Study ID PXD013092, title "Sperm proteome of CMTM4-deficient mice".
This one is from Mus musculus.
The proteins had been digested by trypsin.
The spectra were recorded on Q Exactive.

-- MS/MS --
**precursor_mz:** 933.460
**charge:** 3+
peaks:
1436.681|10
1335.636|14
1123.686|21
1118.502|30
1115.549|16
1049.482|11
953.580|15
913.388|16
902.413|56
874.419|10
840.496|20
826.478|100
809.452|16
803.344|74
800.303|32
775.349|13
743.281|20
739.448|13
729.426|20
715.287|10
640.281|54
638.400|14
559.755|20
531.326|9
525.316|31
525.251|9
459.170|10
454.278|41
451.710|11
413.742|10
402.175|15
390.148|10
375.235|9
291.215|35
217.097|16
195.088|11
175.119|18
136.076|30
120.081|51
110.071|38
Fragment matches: y1 at 175.119, y3 at 375.235, y5 at 531.326, y7 at 729.426, y8 at 826.478, y8(2+) at 413.742, y10 at 1115.549, y12 at 1335.636, y13 at 1436.681, b4 at 525.251, b5 at 640.281, b6 at 803.344, b6(2+) at 402.175, b7 at 902.413, b7(2+) at 451.710, b8 at 1049.482, y8-NH3 at 809.452, b9-H2O at 1118.502, b9-H2O(2+) at 559.755, a6 at 775.349, a7 at 874.419, imm. H at 110.071, imm. F at 120.081, imm. Y at 136.076
Suggested sequence: [iTRAQ4plex]-HGGEDYVFSLLTGYC[Carbamidomethyl]EPPTGVSLR
ID confidence: 0.99
Calculated monoisotopic mass: 2797.3503 Da | Cleavages seen: 13 of 23 | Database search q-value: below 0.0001 | Protein: Cytochrome c1, heme protein, mitochondrial (Cyc1, Q9D0M3) | Species: Mus musculus | Measured neutral mass: 2797.358 Da